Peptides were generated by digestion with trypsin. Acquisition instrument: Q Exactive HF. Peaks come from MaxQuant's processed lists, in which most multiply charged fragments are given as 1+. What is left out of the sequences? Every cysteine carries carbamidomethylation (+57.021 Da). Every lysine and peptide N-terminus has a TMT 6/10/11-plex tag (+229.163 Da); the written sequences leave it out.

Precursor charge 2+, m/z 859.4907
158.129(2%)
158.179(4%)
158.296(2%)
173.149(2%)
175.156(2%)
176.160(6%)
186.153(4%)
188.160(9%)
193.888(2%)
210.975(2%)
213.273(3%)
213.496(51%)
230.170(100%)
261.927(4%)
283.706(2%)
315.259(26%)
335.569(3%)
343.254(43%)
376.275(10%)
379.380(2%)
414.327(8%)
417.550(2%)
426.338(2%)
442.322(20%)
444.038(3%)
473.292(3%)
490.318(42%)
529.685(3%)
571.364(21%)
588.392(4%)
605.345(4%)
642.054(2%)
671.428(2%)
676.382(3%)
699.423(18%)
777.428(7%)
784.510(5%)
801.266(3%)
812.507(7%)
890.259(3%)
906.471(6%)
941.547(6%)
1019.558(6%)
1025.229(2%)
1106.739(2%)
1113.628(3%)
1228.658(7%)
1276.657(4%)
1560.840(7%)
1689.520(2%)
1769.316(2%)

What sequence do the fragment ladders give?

The precursor ion at m/z 859.4907 carries charge 2+, so its neutral mass is 1716.967 Da.

The y series is read from the C-terminus and starts from water plus a proton (19.018):
y1 376.275: +357.257 = K(+229.16)
y2 490.318: +114.043 = N
y? 777.428: +287.110 = maybe T + W; order not shown
y? 906.471: +129.043 = E
y? 1019.558: +113.087 = L/I
y? 1276.657: +257.099 = maybe A + W, or C(+57.02) + P, or E + Q; order not shown
Subtract the last y ion from the whole peptide (MH+): 441.32 = maybe L/I + V, after taking off the terminal +229.16; order not shown

b ions in order from the N-terminus, measured from a proton (1.007):
b1 343.254: +342.247 = L/I with the terminal +229.16
b2 442.322: +99.068 = V
b3 571.364: +129.042 = E
b4 699.423: +128.059 = Q
b5 812.507: +113.084 = L/I
b6 941.547: +129.040 = E
b? 1228.658: +287.111 = maybe T + W; order not shown
Whole peptide (MH+, less water) minus the last b ion: 471.31 = maybe K(+229.16) + N; order not shown

So far the sequence reads LVEQLE[287.111 Da]NK, with masses in place of the unread parts. Each L may be isoleucine.

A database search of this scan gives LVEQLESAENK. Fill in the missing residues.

SAE accounts for the 287.111 gap (calc. 287.112).
The peptide's calculated mass is 1716.966 Da.

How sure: 99%
Interpreted peaks: intact tag 230.170, a1 315.259, b1 343.254, y1 376.275, a2 414.327, b2 442.322, y2-NH3 473.292, y2 490.318, b3 571.364, a4 671.428, b4 699.423, y5 777.428, a5 784.510, b5 812.507, y6 906.471, b6 941.547, y7 1019.558, b9 1228.658, y9 1276.657